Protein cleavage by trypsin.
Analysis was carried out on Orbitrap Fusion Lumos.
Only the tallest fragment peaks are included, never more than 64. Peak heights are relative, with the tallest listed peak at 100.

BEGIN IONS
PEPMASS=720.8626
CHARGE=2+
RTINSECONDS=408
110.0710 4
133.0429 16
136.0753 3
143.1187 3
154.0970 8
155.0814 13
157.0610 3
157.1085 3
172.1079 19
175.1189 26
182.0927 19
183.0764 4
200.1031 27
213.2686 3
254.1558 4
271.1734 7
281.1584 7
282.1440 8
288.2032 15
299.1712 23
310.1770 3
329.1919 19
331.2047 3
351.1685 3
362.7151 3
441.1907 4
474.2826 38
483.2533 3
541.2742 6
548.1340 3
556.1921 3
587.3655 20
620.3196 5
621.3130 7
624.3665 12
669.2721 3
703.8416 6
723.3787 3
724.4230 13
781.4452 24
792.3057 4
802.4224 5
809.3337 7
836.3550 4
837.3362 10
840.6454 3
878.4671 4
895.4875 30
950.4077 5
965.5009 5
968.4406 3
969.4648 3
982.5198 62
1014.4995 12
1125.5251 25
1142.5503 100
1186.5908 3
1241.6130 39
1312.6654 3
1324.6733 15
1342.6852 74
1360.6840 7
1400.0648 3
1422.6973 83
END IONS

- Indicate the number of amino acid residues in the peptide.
  Number of residues: 12.

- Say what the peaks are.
  m/z 175.12: y1
m/z 288.20: y2
m/z 474.28: y3
m/z 587.37: y4
m/z 724.42: y5
m/z 781.45: y6
m/z 895.49: y7
m/z 982.52: y8
m/z 1142.55: y9
m/z 1241.61: y10
m/z 621.31: y10++
m/z 1312.67: y11
m/z 200.10: b2
m/z 299.17: b3
m/z 157.11: y1-H2O
m/z 878.47: y7-NH3
m/z 965.50: y8-NH3
m/z 483.25: y8-NH3++
m/z 1125.53: y9-NH3
m/z 182.09: b2-H2O
m/z 183.08: b2-NH3
m/z 281.16: b3-H2O
m/z 282.14: b3-NH3
m/z 441.19: b4-H2O
m/z 837.34: b8-NH3
m/z 950.41: b9-NH3
m/z 172.11: a2
m/z 271.17: a3
m/z 110.07: imm. H
m/z 133.04: imm. C(cam)

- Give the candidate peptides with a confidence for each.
  - QAVC(+57.02)SNGHIWLR, probability 99%

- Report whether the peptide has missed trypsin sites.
  None.

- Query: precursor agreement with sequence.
  The theoretical m/z is 720.8619, which gives an error of +1.0 ppm.